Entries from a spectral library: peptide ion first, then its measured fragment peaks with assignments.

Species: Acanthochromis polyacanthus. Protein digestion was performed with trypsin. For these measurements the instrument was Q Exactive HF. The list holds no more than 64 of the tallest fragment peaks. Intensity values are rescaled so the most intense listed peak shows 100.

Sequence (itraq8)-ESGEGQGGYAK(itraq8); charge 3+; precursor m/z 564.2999
101.072 4 [imm(Q)]; 102.056 6 [imm(E)]
129.066 6; 136.076 95 [imm(Y)]
139.087 6; 141.091 7
141.104 13; 143.100 13
145.110 14; 147.108 19
149.117 7; 159.104 8
160.088 25; 161.111 9
162.095 33; 163.098 41
163.111 5; 165.118 7
166.102 10; 169.061 5
175.119 9; 186.087 15
187.072 10; 193.097 9
201.183 45; 203.184 11
205.191 9; 207.113 5
219.194 39; 221.194 9
223.201 8; 243.108 4 [int(GQG)]
244.092 5 [int(GEG)]; 256.120 6
278.113 4 [int(GGY)]; 305.209 14 [intact tag]
323.221 4; 338.240 4
356.251 26; 392.243 4
406.259 4 [a1]; 433.258 4
434.253 32 [b1]; 450.313 4
451.316 53 [y1]; 460.280 100
476.306 18; 503.276 4 [b2-H2O]
521.279 10 [b2]; 522.354 51 [y2]
546.377 5; 560.297 6 [b3-H2O]
578.307 13 [b3]; 679.355 6 [a4]
685.418 8 [y3]; 707.348 23 [b4]
742.441 7 [y4]; 764.377 10 [b5]
799.458 13 [y5]; 822.514 11
892.428 6 [b6]; 949.451 5 [b7]
989.442 5 [b8-NH3]; 1006.472 21 [b8]
Match confidence: 99%

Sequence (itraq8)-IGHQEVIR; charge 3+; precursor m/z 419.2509
101.072 6 [imm(Q)]; 101.088 2
102.055 3 [imm(E)]; 104.053 1
110.072 100 [imm(H)]; 112.087 4 [imm(R-NH3)]
130.069 1; 136.076 1
139.086 8; 141.092 3
141.103 5; 143.100 12
145.100 2; 145.110 10
147.108 9; 149.116 4
150.066 1; 153.108 5
156.113 1; 157.097 6
158.080 4; 158.093 5 [y1-NH3]
159.104 5; 160.088 15
161.111 12; 162.095 7
163.098 14; 163.111 3
165.118 6; 166.102 7
167.093 4 [int(GH-CO)]; 175.119 31 [y1]
183.149 1; 195.088 4 [int(GH)]
201.183 23; 203.183 5
205.191 7; 212.762 1
219.193 13; 221.194 2
223.200 5; 258.109 1 [int(QE)]
271.177 4 [y2-NH3]; 288.202 4 [y2]
304.268 2; 305.210 12 [intact tag]
323.220 6; 357.177 2 [int(QEV)]
385.256 4; 387.271 5 [y3]
388.280 1; 390.299 3 [a1]
404.280 1; 434.253 6
440.280 1; 451.315 3
475.316 16 [b2]; 516.314 7 [y4]
584.378 1 [a3]; 612.373 2 [b3]
627.346 3 [y5-NH3]; 630.375 1
644.371 10 [y5]; 838.443 1 [y7]
Match confidence: 99%

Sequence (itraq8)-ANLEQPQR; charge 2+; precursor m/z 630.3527
139.086 15; 141.092 5
141.103 7; 143.100 18
145.110 24; 147.108 20
149.117 13; 157.097 6
157.109 4 [y1-H2O]; 158.093 5 [y1-NH3]
159.104 5; 160.088 34
161.110 17; 162.095 20
163.098 75; 163.111 6
165.116 12; 166.101 25
175.119 59 [y1]; 201.183 53
203.183 7; 205.190 21
213.450 6; 219.194 27
223.201 13; 226.118 16
286.148 4 [y2-NH3]; 304.227 4
305.211 14 [intact tag]; 306.156 5
366.178 4; 376.248 38 [b1]
383.203 44 [y3-NH3]; 391.849 4
400.230 20 [y3]; 434.251 5
490.288 20 [b2]; 510.274 4 [y4-H2O]
511.263 5 [y4-NH3]; 526.293 6
528.291 33 [y4]; 603.373 7 [b3]
657.329 6 [y5]; 667.311 5
732.415 19 [b4]; 770.416 12 [y6]
860.479 22 [b5]; 867.420 4 [y7-NH3]
884.462 30 [y7]; 955.494 100
1037.489 4; 1041.509 17
1101.581 5; 1111.583 15
1113.583 5; 1115.603 21
1116.583 4; 1117.602 5
1119.611 5
Match confidence: 99%

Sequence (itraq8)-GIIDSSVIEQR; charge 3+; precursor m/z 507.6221
101.071 8 [imm(Q)]; 110.072 5
112.087 8 [imm(R-NH3)]; 136.076 5
139.086 9; 141.103 11
143.100 15; 145.110 7
147.108 11; 149.117 7
153.109 11; 157.061 6 [int(SS-H2O)]
158.093 12 [y1-NH3]; 159.113 6
160.088 22; 161.111 9
162.095 19; 163.098 25
165.118 6; 166.102 17
175.072 5 [int(SS)]; 175.119 46 [y1]
185.056 5; 185.165 7
191.109 11; 201.183 21
205.191 6; 219.194 16
223.201 5; 229.118 20 [int(ID)]
254.076 8; 255.146 6
256.129 5; 257.093 5
268.140 4; 272.087 5
286.150 17 [y2-NH3]; 303.177 47 [y2]
305.211 15 [intact tag]; 336.222 5
362.231 80 [b1]; 376.247 6
397.184 5; 414.211 4 [y3-H2O]
418.296 10; 432.220 34 [y3]
447.322 34 [a2]; 451.315 10
474.317 5; 475.316 100 [b2]
489.333 9; 516.291 5
545.304 63 [y4]; 588.402 20 [b3]
625.344 7; 644.374 23 [y5]
703.425 19 [b4]; 731.408 12 [y6]
772.444 8 [b5-H2O]; 818.436 16 [y7]
841.468 6; 859.482 15 [b6-H2O]
877.490 5 [b6]; 933.462 18 [y8]
Match confidence: 99%

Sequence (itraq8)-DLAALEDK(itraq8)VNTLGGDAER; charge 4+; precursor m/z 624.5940
101.071 3; 102.055 3 [imm(E)]
110.071 8; 112.087 1 [imm(R-NH3)]
136.076 4; 139.086 5
141.102 4; 143.100 7
145.110 6; 147.108 5
149.116 5; 157.096 1
158.092 2 [y1-NH3]; 159.090 1
161.110 2; 163.098 1
165.118 1; 175.119 13 [y1]
201.183 16; 203.183 3
205.189 6; 216.098 4
219.194 11; 221.194 1
223.200 4; 243.133 2
288.203 1; 305.211 7 [intact tag]
306.159 1; 323.221 2
374.233 1; 375.199 8 [y3]
388.282 1; 392.240 1 [a1]
418.293 4; 420.237 13 [b1]
435.333 19; 451.315 8
453.343 100; 491.278 3
505.325 1 [a2]; 533.320 9 [b2]
542.278 3; 546.355 5
547.241 1 [y5]; 576.358 1 [a3]
604.264 17 [y6]; 604.359 21 [b3]
647.400 1 [a4]; 675.398 18 [b4]
677.379 3; 693.416 3
698.390 1; 717.336 5 [y7]
769.404 1; 788.478 4 [b5]
818.390 1 [y8]; 826.452 1
898.452 4; 915.413 1 [y9-NH3]
932.417 5; 933.439 1
1033.549 1; 1068.544 3
Match confidence: 99%